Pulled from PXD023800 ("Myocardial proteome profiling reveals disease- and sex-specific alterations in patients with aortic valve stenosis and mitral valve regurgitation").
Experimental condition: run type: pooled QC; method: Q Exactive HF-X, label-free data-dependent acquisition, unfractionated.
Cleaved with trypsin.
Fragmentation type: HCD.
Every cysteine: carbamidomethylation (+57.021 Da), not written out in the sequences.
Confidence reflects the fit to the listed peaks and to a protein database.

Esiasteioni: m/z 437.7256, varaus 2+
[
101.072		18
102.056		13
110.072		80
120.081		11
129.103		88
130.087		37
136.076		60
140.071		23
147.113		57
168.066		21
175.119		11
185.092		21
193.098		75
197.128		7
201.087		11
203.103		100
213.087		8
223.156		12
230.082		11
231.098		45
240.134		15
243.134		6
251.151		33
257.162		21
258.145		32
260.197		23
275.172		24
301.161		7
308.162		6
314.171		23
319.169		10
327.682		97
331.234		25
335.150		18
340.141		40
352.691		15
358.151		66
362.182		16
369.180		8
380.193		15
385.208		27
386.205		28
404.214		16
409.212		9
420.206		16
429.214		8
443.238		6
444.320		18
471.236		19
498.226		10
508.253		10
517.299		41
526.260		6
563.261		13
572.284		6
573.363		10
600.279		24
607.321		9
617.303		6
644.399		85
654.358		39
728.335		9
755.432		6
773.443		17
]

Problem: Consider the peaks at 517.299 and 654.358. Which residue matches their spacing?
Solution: A residue mass of 137.059, that of histidine (H), matches the observed gap of 137.059.

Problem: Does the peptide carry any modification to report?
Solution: Nope.

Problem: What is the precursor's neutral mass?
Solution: 873.437 Da. Working: subtract the proton mass 1.00728 from the m/z, then multiply by 2.

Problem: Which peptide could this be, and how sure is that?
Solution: GYHLEQK [99%]

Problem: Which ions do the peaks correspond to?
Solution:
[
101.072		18 imm Q
102.056		13 imm E
110.072		80 imm H
120.081		11 unassigned
129.103		88 y1-H2O
130.087		37 y1-NH3
136.076		60 imm Y
140.071		23 unassigned
147.113		57 y1
168.066		21 unassigned
175.119		11 unassigned
185.092		21 unassigned
193.098		75 a2
197.128		7 unassigned
201.087		11 unassigned
203.103		100 unassigned
213.087		8 unassigned
223.156		12 int(HL-CO)
230.082		11 unassigned
231.098		45 unassigned
240.134		15 unassigned
243.134		6 int(LE)
251.151		33 int(HL)
257.162		21 y2-H2O
258.145		32 y2-NH3
260.197		23 unassigned
275.172		24 y2
301.161		7 unassigned
308.162		6 unassigned
314.171		23 unassigned
319.169		10 y5-NH3++
327.682		97 y5++
331.234		25 unassigned
335.150		18 unassigned
340.141		40 b3-H2O
352.691		15 unassigned
358.151		66 b3
362.182		16 int(HLE-H2O)
369.180		8 unassigned
380.193		15 int(HLE)
385.208		27 unassigned
386.205		28 y3-H2O
404.214		16 y3
409.212		9 y6++
420.206		16 unassigned
429.214		8 precursor-NH3++
443.238		6 a4
444.320		18 unassigned
471.236		19 b4
498.226		10 unassigned
508.253		10 int(HLEQ)
517.299		41 y4
526.260		6 unassigned
563.261		13 unassigned
572.284		6 a5
573.363		10 unassigned
600.279		24 b5
607.321		9 unassigned
617.303		6 unassigned
644.399		85 unassigned
654.358		39 y5
728.335		9 b6
755.432		6 unassigned
773.443		17 unassigned
]

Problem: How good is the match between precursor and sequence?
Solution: theoretical_mz=437.7245; error=+2.5 ppm.

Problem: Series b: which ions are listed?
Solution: b3, b4, b5 and b6.